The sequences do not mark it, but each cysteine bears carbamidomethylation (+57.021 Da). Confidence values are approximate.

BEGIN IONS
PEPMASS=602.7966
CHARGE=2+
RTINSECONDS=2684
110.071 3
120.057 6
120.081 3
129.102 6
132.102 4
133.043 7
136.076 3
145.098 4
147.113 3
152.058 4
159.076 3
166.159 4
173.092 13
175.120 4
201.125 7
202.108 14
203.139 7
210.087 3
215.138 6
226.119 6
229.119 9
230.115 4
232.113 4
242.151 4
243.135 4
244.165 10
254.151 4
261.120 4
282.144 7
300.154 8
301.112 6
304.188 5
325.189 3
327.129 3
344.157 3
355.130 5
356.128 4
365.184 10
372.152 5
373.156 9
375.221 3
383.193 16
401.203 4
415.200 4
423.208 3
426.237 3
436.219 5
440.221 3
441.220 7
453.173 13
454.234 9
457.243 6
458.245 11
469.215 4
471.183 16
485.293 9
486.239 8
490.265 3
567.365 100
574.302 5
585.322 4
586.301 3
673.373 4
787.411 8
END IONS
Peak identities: 147.11 -> y1, 244.17 -> y2, 574.30 -> y5, 673.37 -> y6, 787.41 -> y7, 159.08 -> b2, 129.10 -> y1-H2O, 133.04 -> Imm-C(cam)
Peptide candidates:
  GTCVNVGCIPK, more likely than not

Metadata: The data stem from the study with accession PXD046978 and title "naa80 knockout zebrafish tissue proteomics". Organism: Danio rerio. Experimental condition: material: gut; genotype: wild type. Peptides were generated by digestion with trypsin. Tandem mass spectra were obtained on Orbitrap Exploris 480 by means of HCD fragmentation.